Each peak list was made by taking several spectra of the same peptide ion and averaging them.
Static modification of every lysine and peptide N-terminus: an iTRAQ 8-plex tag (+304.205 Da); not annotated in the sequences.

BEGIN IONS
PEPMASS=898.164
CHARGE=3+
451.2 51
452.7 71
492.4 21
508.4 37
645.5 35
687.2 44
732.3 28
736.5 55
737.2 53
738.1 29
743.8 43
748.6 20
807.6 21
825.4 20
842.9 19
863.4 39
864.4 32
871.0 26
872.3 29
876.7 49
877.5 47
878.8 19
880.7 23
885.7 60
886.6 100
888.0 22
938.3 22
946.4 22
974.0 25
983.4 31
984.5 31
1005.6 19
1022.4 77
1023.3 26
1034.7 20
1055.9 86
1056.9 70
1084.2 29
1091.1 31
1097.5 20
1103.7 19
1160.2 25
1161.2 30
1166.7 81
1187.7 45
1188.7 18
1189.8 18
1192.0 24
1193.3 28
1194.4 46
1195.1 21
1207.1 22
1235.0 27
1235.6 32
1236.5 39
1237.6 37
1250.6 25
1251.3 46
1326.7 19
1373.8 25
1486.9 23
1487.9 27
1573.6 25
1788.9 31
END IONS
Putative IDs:
1. VVSQDLQLWLSNTPPSDGK: almost certain
Backbone bonds with an ion: 10 of 18
Identified fragments: 451.2 (y1) | 452.7 (y6(2+)) | 508.4 (y2) | 687.2 (b9(2+)) | 743.8 (b10(2+)) | 807.6 (y5) | 946.4 (b6) | 1005.6 (y7) | 1084.2 (b17-H2O(2+)) | 1187.7 (b8) | 1188.7 (b8 isotope) | 1373.8 (b9) | 1486.9 (b10) | 1573.6 (b11) | 1788.9 (b13)

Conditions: The sample analysed here came from Arabidopsis thaliana. The technique used to fragment the peptides was CID. Fragment masses are of low resolution, good to about 0.5 m/z.